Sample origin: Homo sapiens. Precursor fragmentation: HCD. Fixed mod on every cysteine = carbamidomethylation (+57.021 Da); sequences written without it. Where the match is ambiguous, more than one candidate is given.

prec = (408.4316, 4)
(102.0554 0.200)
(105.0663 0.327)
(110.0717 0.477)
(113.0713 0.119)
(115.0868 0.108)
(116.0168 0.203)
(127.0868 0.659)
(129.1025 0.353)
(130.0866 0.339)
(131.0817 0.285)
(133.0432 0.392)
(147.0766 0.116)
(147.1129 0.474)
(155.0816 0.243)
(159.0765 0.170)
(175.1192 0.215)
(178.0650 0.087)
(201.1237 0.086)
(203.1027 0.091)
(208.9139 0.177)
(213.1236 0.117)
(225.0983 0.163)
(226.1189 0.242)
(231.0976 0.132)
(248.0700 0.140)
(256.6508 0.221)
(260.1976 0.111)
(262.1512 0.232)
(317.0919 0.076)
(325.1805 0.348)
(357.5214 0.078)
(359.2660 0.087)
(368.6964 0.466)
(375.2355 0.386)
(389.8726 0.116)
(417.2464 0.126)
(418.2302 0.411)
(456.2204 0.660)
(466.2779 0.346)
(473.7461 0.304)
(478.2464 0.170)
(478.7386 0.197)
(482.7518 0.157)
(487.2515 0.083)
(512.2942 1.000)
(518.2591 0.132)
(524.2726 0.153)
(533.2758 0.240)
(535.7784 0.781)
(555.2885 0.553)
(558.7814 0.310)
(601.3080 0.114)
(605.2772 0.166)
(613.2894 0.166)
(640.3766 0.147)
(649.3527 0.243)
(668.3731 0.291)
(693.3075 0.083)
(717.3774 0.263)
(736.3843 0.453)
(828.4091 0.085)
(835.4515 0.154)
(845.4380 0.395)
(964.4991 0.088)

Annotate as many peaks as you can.
175.1192 (y1), 262.1512 (y2), 375.2355 (y3), 512.2942 (y4), 256.6508 (y4++), 649.3527 (y5), 325.1805 (y5++), 736.3843 (y6), 368.6964 (y6++), 835.4515 (y7), 418.2302 (y7++), 964.4991 (y8), 482.7518 (y8++), 533.2758 (y9++), 613.2894 (y10++), 693.3075 (y11++), 159.0765 (b2), 473.7461 (y8-H2O++), 524.2726 (y9-H2O++), 131.0817 (a2), 102.0554 (immonium E), 110.0717 (immonium H), 133.0432 (immonium C(cam))

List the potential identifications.
- ASSCCTEVSHHISR (prob. 99%)